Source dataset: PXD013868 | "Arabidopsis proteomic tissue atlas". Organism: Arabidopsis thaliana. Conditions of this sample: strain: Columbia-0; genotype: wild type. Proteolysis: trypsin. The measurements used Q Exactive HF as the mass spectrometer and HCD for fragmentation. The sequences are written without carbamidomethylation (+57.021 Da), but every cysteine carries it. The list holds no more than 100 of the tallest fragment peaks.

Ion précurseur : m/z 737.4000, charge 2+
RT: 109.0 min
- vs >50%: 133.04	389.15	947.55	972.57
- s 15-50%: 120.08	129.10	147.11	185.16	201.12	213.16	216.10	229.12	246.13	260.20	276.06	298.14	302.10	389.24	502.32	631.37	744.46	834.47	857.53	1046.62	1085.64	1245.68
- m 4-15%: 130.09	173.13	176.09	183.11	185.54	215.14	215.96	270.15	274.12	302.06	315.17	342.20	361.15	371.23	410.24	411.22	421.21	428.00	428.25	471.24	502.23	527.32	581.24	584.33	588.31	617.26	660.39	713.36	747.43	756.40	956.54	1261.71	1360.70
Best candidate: LDCLDLLEIEIK, confident, 99%
PTMs: only the fixed ones
Monoisotopic mass: 1472.7796 Da
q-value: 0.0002
Residues the ladder does not order: none
Fragment matches:
389.15  b_3
972.57  y_8
133.04  C(cam) immonium
744.46  y_6
260.20  y_2
631.37  y_5
1085.64  y_9
201.12  a_2
147.11  y_1
389.24  y_3
246.13  CL-CO internal
857.53  y_7
229.12  b_2
129.10  y_1-H2O
1245.68  y_10
276.06  DC internal
502.32  y_4
130.09  y_1-NH3
1360.70  y_11
371.23  y_3-H2O
471.24  DLLE internal
342.20  LDL internal
617.26  b_5
361.15  a_3
502.23  b_4
274.12  CL internal
Probable second peptide in the scan: LVSQVISSLTASLR (2+, m/z 737.43): b_2 213.16, b_5 527.32, y_7 747.43, y_8 834.47, y_9 947.55, y_10 1046.62, y_12 1261.71